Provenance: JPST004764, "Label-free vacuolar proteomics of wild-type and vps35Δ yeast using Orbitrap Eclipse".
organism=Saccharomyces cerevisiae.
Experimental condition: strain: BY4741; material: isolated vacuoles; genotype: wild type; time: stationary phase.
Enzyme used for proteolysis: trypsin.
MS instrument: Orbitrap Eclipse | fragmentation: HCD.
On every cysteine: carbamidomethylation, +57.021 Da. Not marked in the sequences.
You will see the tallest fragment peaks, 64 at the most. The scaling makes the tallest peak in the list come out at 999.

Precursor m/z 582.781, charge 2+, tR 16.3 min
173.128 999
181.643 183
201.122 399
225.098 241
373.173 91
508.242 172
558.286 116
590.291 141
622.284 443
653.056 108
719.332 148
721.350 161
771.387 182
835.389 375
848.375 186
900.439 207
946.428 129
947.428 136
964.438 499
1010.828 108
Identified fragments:
173.13 → a2
964.44 → y8
622.28 → y5
201.12 → b2
835.39 → y7
900.44 → y8-CH4SO
508.24 → y4
721.35 → y6
947.43 → y8-H2O M+1
946.43 → y8-H2O
558.29 → y5-CH4SO
Match: SLENVNDM(ox)VK
Certainty: near certain
PTMs: oxidation on M8
Theoretical neutral mass: 1163.5492 Da
Share of listed intensity explained: 72%
Bonds covered: 5 of 9
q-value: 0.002
Protein: V-type proton ATPase subunit a, Golgi isoform (STV1, P37296)
Position in protein: 112-121
Neutral mass: 1163.547 Da